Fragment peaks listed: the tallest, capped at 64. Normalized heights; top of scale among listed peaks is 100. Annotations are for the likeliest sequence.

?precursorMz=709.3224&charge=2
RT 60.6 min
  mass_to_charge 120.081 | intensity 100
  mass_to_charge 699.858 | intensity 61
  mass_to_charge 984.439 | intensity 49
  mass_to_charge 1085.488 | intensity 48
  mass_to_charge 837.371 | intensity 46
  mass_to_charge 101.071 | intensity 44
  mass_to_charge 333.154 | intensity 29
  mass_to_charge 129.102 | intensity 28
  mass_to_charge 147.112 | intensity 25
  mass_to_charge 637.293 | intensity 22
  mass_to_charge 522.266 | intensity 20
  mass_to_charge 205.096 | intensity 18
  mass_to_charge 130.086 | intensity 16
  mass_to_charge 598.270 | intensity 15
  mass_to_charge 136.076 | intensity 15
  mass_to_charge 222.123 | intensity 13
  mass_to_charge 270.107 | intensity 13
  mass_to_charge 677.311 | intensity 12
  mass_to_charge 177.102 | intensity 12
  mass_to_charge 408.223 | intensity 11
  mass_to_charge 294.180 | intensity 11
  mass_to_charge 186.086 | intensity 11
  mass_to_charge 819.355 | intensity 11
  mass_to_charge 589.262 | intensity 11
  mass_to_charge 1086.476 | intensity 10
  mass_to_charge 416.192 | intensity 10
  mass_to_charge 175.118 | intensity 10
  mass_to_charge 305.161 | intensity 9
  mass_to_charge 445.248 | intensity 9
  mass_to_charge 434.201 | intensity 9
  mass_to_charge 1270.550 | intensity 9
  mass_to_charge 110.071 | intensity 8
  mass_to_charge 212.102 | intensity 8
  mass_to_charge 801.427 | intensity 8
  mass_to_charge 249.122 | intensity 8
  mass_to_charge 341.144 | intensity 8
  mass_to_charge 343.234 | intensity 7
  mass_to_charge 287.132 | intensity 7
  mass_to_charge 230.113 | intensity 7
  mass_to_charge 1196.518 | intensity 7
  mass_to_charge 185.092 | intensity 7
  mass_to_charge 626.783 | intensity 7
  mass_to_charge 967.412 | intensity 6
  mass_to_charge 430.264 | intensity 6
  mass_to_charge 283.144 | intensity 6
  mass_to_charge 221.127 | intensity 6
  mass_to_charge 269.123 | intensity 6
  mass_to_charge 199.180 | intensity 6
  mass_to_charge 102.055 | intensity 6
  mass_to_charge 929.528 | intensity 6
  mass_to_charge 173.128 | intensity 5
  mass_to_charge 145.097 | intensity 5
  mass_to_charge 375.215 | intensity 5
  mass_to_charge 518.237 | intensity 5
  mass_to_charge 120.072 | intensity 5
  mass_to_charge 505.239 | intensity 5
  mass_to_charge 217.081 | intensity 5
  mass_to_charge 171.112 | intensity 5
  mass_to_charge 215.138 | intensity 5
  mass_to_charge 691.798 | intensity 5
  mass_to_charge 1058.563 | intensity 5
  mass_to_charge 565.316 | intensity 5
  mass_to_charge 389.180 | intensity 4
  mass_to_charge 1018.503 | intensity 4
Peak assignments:
101.071  immonium Q
102.055  immonium E
120.081  immonium F
129.102  y1-18
130.086  y1-17
147.112  y1
177.102  a2
186.086  int. GQ
205.096  b2
212.102  int. QT-18
221.127  int. TF-28
230.113  int. QT
249.122  int. TF
269.123  int. GQT-18
287.132  int. GQT
294.180  y2
305.161  a3
333.154  b3
408.223  y3
416.192  b4-18
434.201  b4
505.239  y4-17
522.266  y4
598.270  y10-18(2+)
626.783  y11-18(2+)
637.293  y5
819.355  y7-18
837.371  y7
967.412  y8-17
984.439  y8
1085.488  y9
1196.518  y10-17
Candidate: FGQTFEADNNFK
Conf.: near certain
Could also be: n/a
PTMs: none
Chemical formula: C64H88N16O21
Theoretical neutral mass: 1416.6310 Da
Explained intensity: 68%
Species: Marchantia polymorpha

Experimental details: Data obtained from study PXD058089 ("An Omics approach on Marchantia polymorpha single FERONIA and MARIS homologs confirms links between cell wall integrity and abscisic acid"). The sample material stems from Marchantia polymorpha. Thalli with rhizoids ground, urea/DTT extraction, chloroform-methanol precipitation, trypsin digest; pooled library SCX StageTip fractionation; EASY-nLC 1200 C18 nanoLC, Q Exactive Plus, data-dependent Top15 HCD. Experimental condition: run type: fraction series; material: thallus with rhizoids; pooled conditions: Tak-1, Tak-2, Mpfer-1, Mpmri-1; extract: strong cation exchange fractionation; fraction: SCX fraction 7. Proteins were subjected to digestion with trypsin. MS2 spectra: HCD, acquired on Q Exactive Plus.